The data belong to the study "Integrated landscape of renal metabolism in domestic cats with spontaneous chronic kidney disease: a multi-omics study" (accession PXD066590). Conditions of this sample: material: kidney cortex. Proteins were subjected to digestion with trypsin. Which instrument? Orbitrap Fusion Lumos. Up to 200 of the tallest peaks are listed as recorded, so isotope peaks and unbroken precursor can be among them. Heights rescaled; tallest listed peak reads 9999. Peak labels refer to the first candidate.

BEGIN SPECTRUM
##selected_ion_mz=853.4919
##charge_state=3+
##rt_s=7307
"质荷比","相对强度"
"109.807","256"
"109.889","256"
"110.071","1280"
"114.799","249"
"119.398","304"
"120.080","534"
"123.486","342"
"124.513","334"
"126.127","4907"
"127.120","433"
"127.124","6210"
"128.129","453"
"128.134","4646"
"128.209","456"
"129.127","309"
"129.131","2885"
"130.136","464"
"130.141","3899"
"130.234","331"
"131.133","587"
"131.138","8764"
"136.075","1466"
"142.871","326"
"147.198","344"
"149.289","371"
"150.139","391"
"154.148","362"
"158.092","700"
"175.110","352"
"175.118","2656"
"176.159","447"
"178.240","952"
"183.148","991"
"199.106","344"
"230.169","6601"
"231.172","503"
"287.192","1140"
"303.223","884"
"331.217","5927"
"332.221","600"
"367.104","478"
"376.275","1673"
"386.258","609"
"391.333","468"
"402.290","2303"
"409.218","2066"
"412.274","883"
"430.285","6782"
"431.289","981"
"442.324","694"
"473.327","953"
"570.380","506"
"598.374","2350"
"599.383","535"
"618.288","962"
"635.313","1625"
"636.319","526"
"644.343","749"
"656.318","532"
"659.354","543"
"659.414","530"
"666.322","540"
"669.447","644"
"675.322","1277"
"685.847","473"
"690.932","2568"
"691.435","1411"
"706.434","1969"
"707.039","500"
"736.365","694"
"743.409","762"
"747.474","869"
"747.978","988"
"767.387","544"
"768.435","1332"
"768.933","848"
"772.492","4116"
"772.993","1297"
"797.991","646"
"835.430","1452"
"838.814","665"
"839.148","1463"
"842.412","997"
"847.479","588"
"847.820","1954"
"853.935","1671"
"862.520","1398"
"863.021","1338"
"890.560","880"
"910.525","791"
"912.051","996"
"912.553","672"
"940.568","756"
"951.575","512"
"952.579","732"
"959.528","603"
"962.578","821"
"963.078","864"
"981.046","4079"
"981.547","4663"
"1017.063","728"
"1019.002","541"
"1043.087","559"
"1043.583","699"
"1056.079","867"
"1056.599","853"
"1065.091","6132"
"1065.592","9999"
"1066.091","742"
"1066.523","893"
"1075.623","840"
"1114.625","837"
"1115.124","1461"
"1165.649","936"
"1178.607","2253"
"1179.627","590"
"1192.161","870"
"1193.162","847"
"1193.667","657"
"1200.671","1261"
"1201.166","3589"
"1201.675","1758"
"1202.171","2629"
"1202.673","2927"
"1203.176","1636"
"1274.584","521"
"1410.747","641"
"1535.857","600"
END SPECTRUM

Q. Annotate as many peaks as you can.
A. y1 +R 175.118 | y3 +SF 409.218 | y5 +PE 635.313 | y6 +T 736.365 | y7 +V 835.430 | y10 +ITE 1178.607 | y11 +K[TMT6plex] 1535.857 | y11++ 768.435 | y15++ 981.046 | y17++ +PA 1065.091 | y18++ +V 1114.625 | b1 +[TMT6plex]-T 331.217 | b2 +V 430.285 | b4 +PA 598.374 | b7 +PTN 910.525 | b9++ +LK[TMT6plex] 690.932 | b10++ +I 747.474 | b11++ +T 797.991 | b12++ +E 862.520 | b13++ +V 912.051 | b14++ +T 962.578 | b16++ +PE 1075.623 | y1-NH3 158.092 | y5-NH3 618.288 | y17-H2O++ 1056.079 | b2-H2O 412.274 | a1 303.223 | a2 402.290 | a4 570.380 | p-H2O+++ 847.479 | p-NH3+++ 847.820 | internal PT 199.106 | immonium F 120.080 | cleaved tag 230.169 | reporter 126.127 | reporter 127.120 | reporter 127.124 | reporter 128.129 | reporter 128.134 | reporter 129.127 | reporter 129.131 | reporter 130.136 | reporter 130.141 | reporter 131.133 | reporter 131.138 | cleaved tag iso1 231.172 | b1 iso1 332.221 | b2 iso1 431.289 | b4 iso1 599.383 | y5 iso1 636.319 | b9++ iso1 691.435 | b10++ iso1 747.978 | y11++ iso1 768.933 | b12++ iso1 863.021 | b13++ iso1 912.553 | b14++ iso1 963.078 | y15++ iso1 981.547 | y17++ iso1 1065.592 | y17++ iso2 1066.091 | y18++ iso1 1115.124

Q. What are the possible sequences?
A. [TMT6plex]-TVPAPTNLK[TMT6plex]ITEVTPESFR
Reliability: very strong
Other possibilities: none

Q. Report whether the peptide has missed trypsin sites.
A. 1: after K9.

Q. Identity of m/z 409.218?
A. Assignment for m/z 409.218: y3, i.e. the last 3 residues (SFR), charge 1+.

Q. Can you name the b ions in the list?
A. b1, b2, b4, b7, b9, b10, b11, b12, b13, b14 and b16.

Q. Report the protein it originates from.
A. Collagen type XII alpha 1 chain (COL12A1, A0ABI7XGY5), residues 1653 to 1671.